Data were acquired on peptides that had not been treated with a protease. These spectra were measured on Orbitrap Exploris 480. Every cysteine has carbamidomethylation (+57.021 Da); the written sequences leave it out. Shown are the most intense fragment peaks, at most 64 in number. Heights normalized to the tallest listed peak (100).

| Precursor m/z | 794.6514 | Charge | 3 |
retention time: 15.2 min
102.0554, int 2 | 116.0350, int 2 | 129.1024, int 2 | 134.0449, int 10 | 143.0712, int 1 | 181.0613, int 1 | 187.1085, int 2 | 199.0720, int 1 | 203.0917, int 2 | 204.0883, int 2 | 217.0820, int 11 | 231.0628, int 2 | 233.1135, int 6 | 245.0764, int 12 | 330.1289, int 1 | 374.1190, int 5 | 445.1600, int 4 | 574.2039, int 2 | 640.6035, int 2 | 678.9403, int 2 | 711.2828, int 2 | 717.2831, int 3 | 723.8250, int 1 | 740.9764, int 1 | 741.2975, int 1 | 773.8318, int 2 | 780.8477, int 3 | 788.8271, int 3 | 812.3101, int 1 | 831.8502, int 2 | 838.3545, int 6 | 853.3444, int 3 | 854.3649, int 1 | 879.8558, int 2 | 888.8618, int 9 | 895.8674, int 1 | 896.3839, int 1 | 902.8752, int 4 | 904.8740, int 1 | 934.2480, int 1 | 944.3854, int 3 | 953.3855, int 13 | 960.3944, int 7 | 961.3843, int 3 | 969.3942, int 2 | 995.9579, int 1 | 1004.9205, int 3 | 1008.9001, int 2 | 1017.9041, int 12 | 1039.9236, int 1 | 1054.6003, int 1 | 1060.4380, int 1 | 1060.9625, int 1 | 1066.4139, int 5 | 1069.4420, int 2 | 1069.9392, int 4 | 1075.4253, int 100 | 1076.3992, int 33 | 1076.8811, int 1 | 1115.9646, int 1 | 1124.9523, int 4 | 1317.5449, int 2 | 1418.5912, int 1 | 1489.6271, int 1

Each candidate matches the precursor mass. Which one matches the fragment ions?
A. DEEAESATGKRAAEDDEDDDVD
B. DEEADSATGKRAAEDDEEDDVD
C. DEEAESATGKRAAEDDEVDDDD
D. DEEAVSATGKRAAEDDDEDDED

Answer A: DEEAESATGKRAAEDDEDDDVD. Tally of matched b and y ions: 17 for A, 14 for B, 13 for C and 9 for D.

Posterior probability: 0.99
Assignments: y1 134.0449, y2 233.1135, y17^2 904.8740, y18^2 969.3942, y19^2 1004.9205, y20^2 1069.4420, b2 245.0764, b3 374.1190, b4 445.1600, b5 574.2039, b15^2 780.8477, b16^2 838.3545, b17^2 902.8752, b18^2 960.3944, b19^2 1017.9041, b20^2 1075.4253, b21^2 1124.9523, y1-18 116.0350, y3-18 330.1289, y17-18^2 895.8674, y20-18^2 1060.4380, b19-18^2 1008.9001, b20-18^2 1066.4139, a2 217.0820, int(DD) 231.0628, E immonium 102.0554, y20^2 M+1 1069.9392